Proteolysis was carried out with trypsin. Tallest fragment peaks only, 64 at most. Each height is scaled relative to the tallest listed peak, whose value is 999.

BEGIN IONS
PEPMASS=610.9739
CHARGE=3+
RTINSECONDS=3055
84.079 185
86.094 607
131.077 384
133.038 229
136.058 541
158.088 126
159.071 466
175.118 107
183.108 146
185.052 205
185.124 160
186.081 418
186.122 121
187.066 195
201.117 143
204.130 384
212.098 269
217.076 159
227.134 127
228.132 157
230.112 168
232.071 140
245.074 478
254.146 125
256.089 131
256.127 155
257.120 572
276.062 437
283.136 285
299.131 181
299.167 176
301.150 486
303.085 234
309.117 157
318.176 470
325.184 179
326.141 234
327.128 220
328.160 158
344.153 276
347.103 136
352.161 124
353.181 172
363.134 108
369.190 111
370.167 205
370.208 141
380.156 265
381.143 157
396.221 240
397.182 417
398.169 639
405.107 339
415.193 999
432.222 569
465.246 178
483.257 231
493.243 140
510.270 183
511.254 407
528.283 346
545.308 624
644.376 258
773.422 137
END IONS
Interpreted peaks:
y2 +GK: 204.130
y3 +N: 318.176
y4 +N: 432.222
y5 +L: 545.308
y6 +V: 644.376
y7 +E: 773.422
b2 +SA: 159.071
b3 +A: 230.112
b4 +N: 344.153
b5 +A: 415.193
b6 +I: 528.283
y2-H2O: 186.122
y3-NH3: 301.150
b3-H2O: 212.098
b4-H2O: 326.141
b4-NH3: 327.128
b5-H2O: 397.182
b5-NH3: 398.169
b6-H2O: 510.270
b6-NH3: 511.254
a2: 131.077
int AI: 185.124
int LN: 228.132
int AC[Carbamidomethyl]: 232.071
int DE: 245.074
int AAN: 257.120
int C[Carbamidomethyl]D: 276.062
int NAI: 299.167
int AANA: 328.160
int AC[Carbamidomethyl]D: 347.103
int ANAI: 370.208
int C[Carbamidomethyl]DE: 405.107
imm. K-NH3: 84.079
imm. L/I: 86.094
Candidate: SAANAIIAAC[Carbamidomethyl]DEVLNNGK
How sure: near certain, 99%
Formula: C75H127N23O28S; Backbone bonds with an ion: 11 of 17; Neutral mass: 1829.900 Da; Order not fixed by the main ion series: S1-A2, I7-D11, G17-K18